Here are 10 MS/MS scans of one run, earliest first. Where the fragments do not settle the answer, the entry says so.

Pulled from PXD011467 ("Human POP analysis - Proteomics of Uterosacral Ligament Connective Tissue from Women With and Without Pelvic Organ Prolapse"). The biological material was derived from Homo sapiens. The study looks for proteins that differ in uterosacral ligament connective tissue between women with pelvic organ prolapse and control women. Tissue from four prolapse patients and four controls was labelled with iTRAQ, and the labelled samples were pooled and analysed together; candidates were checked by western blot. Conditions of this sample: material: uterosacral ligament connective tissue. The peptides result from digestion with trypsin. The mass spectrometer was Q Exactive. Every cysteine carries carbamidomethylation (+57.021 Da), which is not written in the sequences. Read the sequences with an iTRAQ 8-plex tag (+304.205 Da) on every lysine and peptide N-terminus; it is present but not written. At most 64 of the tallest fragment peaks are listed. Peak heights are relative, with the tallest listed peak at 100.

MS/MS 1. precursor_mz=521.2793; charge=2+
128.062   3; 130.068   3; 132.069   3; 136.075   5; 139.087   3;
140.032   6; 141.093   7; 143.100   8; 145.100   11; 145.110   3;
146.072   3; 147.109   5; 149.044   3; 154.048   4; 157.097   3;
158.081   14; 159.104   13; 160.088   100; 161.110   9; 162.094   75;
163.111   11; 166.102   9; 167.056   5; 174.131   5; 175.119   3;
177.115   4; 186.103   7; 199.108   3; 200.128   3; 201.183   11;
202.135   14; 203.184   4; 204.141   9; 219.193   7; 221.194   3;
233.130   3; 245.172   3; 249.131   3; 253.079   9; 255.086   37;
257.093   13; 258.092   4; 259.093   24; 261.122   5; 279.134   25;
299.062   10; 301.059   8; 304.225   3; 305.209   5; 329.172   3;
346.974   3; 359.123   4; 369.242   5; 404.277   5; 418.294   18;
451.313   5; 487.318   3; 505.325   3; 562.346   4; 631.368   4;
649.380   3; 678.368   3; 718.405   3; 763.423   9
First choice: LSGSNPY
Conf.: toss-up
Measured neutral mass: 1040.544 Da
Ion assignments: 136.075 [imm. Y] | 261.122 [y2-18] | 279.134 [y2] | 305.209 [intact tag] | 418.294 [b1] | 487.318 [b2-18] | 505.325 [b2] | 562.346 [b3] | 631.368 [b4-18] | 649.380 [b4] | 763.423 [b5]

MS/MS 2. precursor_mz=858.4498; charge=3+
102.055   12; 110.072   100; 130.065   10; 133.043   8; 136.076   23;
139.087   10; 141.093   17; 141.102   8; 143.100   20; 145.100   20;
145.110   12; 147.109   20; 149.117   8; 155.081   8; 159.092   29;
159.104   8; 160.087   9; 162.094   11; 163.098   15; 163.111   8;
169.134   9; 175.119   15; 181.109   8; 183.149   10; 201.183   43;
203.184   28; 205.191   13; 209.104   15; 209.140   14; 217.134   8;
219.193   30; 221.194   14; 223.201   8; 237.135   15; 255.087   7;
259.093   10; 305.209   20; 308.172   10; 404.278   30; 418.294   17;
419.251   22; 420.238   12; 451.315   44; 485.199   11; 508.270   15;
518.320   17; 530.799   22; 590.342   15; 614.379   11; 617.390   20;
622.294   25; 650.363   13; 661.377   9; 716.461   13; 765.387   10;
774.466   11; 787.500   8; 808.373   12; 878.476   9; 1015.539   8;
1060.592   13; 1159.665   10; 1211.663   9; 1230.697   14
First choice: NVVVACEN[+0.9840]GLPVHLDQSIFR selected as M+1
Conf.: very likely
Bonds covered: 11 of 19
Measured neutral mass: 2572.328 Da (M+1 peak)
Ion assignments: 102.055 [imm. E] | 110.072 [imm. H] | 133.043 [imm. C(cam)] | 175.119 [y1] | 419.251 [b1] | 508.270 [y8^2] | 518.320 [b2] | 617.390 [b3] | 650.363 [y5] | 716.461 [b4] | 765.387 [y6] | 787.500 [b5] | 878.476 [y7] | 1015.539 [y8] | 1211.663 [y10]

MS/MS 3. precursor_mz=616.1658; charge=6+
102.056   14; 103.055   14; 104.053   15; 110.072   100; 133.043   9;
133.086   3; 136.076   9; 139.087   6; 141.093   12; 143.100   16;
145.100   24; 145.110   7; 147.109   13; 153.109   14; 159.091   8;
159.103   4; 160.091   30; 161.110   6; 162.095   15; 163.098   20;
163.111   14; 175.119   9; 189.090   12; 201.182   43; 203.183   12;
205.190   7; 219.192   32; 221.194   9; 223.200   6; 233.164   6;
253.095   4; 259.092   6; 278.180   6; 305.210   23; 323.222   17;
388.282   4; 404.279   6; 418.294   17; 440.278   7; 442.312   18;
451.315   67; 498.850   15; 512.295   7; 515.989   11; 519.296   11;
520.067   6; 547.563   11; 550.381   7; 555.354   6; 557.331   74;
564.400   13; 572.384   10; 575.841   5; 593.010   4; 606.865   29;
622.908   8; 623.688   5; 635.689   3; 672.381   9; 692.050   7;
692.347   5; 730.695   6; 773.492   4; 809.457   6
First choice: LVRPEVDVMCTAFHDNEETFLKK selected as M+1
Conf.: toss-up
Alternative assignments: LVRPEVDVMCTAFHDN[+0.9840]EETFLKK [long shot]
Deamidation and a 13C precursor both add about 1 Da.
Measured neutral mass: 3690.951 Da (M+1 peak)
Ion assignments (top candidate): 102.056 [imm. E] | 104.053 [imm. M] | 110.072 [imm. H] | 133.043 [imm. C(cam)] | 259.092 [internal-EE] | 305.210 [intact tag] | 418.294 [b1] | 442.312 [y2^2] | 451.315 [y1] | 498.850 [y3^2] | 557.331 [b7^2] | 572.384 [y4^2] | 606.865 [b8^2] | 622.908 [y5^2] | 623.688 [y10^3] | 672.381 [b9^2] | 692.347 [b15^3]

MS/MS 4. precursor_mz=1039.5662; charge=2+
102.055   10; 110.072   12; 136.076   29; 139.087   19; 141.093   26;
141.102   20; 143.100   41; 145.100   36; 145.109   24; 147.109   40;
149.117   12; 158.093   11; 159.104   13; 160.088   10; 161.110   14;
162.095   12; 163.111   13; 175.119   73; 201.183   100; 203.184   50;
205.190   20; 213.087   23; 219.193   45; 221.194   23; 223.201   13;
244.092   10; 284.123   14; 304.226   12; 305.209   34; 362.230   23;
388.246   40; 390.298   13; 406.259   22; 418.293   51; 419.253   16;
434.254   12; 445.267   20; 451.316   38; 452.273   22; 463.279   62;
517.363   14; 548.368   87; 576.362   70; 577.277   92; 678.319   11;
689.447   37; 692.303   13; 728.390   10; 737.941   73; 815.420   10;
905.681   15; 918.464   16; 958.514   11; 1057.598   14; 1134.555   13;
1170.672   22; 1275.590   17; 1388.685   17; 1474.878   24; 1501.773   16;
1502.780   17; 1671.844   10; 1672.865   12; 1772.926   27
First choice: TGIILNNELLDLCER selected as M+1
Conf.: near certain
Bonds covered: 9 of 14
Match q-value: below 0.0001
Measured neutral mass: 2077.118 Da (M+1 peak)
Ion assignments: 102.055 [imm. E] | 158.093 [y1-17] | 175.119 [y1] | 305.209 [intact tag] | 406.259 [b1] | 445.267 [b2-18] | 463.279 [b2] | 548.368 [a3] | 576.362 [b3] | 577.277 [y4] | 689.447 [b4] | 692.303 [y5] | 918.464 [y7] | 1275.590 [y10] | 1388.685 [y11] | 1501.773 [y12] | 1502.780 [y12 13C] | 1671.844 [y14]

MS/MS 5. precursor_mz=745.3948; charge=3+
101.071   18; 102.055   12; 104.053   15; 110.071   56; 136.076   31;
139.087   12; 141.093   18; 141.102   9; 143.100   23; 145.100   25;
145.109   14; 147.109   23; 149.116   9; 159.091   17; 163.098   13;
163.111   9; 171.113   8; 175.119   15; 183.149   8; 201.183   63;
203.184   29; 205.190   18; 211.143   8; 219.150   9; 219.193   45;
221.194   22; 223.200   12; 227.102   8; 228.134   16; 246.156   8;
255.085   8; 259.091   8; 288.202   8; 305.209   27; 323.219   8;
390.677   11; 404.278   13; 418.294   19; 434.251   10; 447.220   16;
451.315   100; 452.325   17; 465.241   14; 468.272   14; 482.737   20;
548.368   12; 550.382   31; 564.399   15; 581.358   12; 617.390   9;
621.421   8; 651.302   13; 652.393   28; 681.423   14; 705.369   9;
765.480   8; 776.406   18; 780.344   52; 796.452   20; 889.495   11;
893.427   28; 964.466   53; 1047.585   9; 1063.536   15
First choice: CGEEIAVQFVDMVK selected as M+1
Conf.: very likely
Alternative assignments: CGEEIAVQ[+0.9840]FVDMVK [long shot]
Deamidation and a 13C precursor both add about 1 Da.
Bonds covered: 10 of 13
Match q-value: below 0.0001
Measured neutral mass: 2233.163 Da (M+1 peak)
Ion assignments (top candidate): 101.071 [imm. Q] | 102.055 [imm. E] | 104.053 [imm. M] | 305.209 [intact tag] | 451.315 [y1] | 465.241 [b1] | 550.382 [y2] | 651.302 [b3] | 681.423 [y3] | 780.344 [b4] | 796.452 [y4] | 893.427 [b5] | 964.466 [b6] | 1063.536 [b7]

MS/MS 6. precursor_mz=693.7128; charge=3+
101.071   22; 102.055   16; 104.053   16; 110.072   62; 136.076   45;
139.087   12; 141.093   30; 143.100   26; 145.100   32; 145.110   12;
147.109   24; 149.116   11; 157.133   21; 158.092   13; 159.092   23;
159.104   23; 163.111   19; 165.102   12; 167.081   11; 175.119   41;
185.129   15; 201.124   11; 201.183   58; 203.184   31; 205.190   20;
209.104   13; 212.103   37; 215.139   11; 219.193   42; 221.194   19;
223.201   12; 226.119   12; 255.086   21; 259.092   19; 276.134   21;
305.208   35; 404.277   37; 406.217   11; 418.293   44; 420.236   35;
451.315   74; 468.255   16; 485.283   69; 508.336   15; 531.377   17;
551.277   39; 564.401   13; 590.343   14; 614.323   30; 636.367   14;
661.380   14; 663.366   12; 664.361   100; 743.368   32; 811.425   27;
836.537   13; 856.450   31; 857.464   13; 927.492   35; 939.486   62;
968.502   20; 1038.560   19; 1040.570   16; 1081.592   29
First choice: DMLFQVLALEEPNVR selected as M+1
Conf.: near certain
Bonds covered: 12 of 14
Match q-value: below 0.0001
Measured neutral mass: 2078.117 Da (M+1 peak)
Ion assignments: 101.071 [imm. Q] | 102.055 [imm. E] | 104.053 [imm. M] | 158.092 [y1-17] | 175.119 [y1] | 420.236 [b1] | 468.255 [y4-17] | 485.283 [y4] | 551.277 [b2] | 614.323 [y5] | 636.367 [a3] | 664.361 [b3] | 743.368 [y6] | 811.425 [b4] | 856.450 [y7] | 927.492 [y8] | 939.486 [b5] | 1038.560 [b6] | 1040.570 [y9]

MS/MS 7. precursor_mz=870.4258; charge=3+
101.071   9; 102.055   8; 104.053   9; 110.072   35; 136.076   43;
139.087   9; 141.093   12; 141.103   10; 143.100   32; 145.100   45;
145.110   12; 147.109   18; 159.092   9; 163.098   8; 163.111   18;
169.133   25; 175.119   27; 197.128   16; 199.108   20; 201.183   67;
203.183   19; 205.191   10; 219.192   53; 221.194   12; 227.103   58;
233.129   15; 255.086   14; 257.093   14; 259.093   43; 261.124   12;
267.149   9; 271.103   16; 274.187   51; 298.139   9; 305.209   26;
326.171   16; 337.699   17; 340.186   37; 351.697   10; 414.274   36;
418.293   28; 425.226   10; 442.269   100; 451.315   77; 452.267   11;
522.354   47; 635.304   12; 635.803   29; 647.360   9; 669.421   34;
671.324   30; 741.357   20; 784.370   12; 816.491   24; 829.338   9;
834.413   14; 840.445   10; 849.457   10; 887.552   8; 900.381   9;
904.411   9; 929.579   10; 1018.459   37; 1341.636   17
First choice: FCEYNPVEVSMLTCLADVR selected as M+2
Conf.: likely
Measured neutral mass: 2608.256 Da (M+2 peak)
Ion assignments: 102.055 [imm. E] | 104.053 [imm. M] | 136.076 [imm. Y] | 175.119 [y1] | 274.187 [y2] | 741.357 [b3] | 834.413 [y7] | 904.411 [b4] | 1018.459 [b5]

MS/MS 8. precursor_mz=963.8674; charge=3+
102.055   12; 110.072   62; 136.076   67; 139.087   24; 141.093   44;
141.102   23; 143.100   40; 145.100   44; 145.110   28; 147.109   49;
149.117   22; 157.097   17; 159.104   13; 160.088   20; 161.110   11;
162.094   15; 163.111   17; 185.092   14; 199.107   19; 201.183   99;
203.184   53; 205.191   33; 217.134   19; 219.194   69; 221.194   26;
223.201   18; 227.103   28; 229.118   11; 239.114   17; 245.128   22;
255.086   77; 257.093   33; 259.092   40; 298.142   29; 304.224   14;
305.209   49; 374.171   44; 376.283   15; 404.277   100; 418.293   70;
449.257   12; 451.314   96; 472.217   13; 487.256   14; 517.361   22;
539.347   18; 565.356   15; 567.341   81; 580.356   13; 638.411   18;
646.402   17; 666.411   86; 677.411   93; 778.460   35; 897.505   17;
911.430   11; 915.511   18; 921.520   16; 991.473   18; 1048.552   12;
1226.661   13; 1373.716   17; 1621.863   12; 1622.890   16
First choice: VYVPTGFSAFPFELLHTPEK selected as M+2
Conf.: near certain
Bonds covered: 11 of 19
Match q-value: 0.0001
Measured neutral mass: 2888.580 Da (M+2 peak)
Ion assignments: 102.055 [imm. E] | 110.072 [imm. H] | 136.076 [imm. Y] | 305.209 [intact tag] | 376.283 [a1] | 404.277 [b1] | 449.257 [y5-18^2] | 451.314 [y1] | 539.347 [a2] | 567.341 [b2] | 580.356 [y2] | 638.411 [a3] | 666.411 [b3] | 677.411 [y3] | 778.460 [y4] | 897.505 [y5-18] | 915.511 [y5] | 921.520 [b6] | 1226.661 [b9] | 1373.716 [b10]

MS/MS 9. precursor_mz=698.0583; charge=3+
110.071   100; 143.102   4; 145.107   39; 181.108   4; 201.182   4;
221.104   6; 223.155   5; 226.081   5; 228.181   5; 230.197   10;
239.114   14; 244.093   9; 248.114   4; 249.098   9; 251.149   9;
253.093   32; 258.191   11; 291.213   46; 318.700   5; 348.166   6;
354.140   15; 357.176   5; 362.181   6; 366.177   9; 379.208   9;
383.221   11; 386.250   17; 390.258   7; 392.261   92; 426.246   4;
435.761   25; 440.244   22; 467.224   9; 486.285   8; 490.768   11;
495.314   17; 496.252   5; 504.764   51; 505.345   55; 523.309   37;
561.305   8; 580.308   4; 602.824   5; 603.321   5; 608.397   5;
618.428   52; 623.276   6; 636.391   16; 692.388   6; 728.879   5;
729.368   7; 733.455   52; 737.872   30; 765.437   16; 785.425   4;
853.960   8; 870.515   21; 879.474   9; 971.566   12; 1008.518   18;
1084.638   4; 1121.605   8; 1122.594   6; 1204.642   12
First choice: no peptide assigned
Measured neutral mass: 2091.153 Da

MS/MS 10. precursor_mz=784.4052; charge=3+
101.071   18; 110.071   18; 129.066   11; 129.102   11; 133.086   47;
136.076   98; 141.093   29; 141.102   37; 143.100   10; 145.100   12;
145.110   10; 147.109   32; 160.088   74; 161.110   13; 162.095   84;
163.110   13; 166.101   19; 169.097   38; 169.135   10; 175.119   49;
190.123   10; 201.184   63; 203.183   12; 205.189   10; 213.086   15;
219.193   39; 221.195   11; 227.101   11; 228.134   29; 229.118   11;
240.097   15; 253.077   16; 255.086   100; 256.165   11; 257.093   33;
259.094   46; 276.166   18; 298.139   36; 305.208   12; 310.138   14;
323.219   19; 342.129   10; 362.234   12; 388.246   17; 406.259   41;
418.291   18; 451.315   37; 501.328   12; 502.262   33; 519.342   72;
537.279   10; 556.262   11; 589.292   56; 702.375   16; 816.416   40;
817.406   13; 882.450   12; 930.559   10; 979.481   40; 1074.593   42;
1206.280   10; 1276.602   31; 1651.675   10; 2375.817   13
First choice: TLPETLDPAEYNISPETR selected as M+1
Conf.: near certain
Bonds covered: 10 of 17
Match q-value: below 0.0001
Measured neutral mass: 2350.194 Da (M+1 peak)
Ion assignments: 136.076 [imm. Y] | 175.119 [y1] | 276.166 [y2] | 298.139 [internal-PAE] | 406.259 [b1] | 501.328 [b2-18] | 502.262 [y4] | 519.342 [b2] | 556.262 [internal-PETLD] | 589.292 [y5] | 702.375 [y6] | 816.416 [y7] | 979.481 [y8] | 1074.593 [b7] | 1276.602 [y11]